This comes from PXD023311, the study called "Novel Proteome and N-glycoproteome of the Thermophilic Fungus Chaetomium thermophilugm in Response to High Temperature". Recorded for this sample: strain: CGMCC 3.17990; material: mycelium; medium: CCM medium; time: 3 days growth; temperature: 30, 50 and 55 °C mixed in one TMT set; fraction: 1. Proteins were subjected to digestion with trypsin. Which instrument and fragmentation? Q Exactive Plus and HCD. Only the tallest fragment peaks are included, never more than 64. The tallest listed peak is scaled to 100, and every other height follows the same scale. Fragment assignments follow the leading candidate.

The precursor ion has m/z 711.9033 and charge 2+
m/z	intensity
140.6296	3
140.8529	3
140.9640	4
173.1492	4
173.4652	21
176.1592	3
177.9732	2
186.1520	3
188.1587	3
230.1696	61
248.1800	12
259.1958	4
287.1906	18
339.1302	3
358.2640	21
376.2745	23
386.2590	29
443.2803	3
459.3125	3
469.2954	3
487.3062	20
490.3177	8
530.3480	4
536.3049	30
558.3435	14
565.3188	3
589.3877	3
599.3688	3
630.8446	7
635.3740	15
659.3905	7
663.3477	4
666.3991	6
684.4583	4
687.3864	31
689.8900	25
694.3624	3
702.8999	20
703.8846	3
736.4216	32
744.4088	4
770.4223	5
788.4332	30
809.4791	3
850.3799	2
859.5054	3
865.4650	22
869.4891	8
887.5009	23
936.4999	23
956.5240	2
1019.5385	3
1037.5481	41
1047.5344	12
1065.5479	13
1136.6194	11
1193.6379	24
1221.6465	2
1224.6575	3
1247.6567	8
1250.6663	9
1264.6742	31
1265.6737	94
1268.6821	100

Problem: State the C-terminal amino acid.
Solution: That is lysine (K).

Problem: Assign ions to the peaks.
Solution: y1 (376.2745); y2 (536.3049); y3 (635.3740); y4 (736.4216); y5 (865.4650); y6 (936.4999); y7 (1037.5481); y8 (1136.6194); b1 (287.1906); b2 (386.2590); b3 (487.3062); b4 (558.3435); b5 (687.3864); b6 (788.4332); b7 (887.5009); b8 (1047.5344); y7-H2O (1019.5385); b3-H2O (469.2954); b6-H2O (770.4223); b7-H2O (869.4891); a1 (259.1958); a2 (358.2640); a3 (459.3125); a4 (530.3480); a5 (659.3905); a7 (859.5054); precursor-H2O 2+ (702.8999); whole tag (230.1696)

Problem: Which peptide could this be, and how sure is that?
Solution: (tmt)-GVTAETVC(cam)K(tmt) - 99%

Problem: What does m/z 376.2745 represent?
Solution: Assignment for m/z 376.2745: y1, i.e. the last residue (K), charge 1+.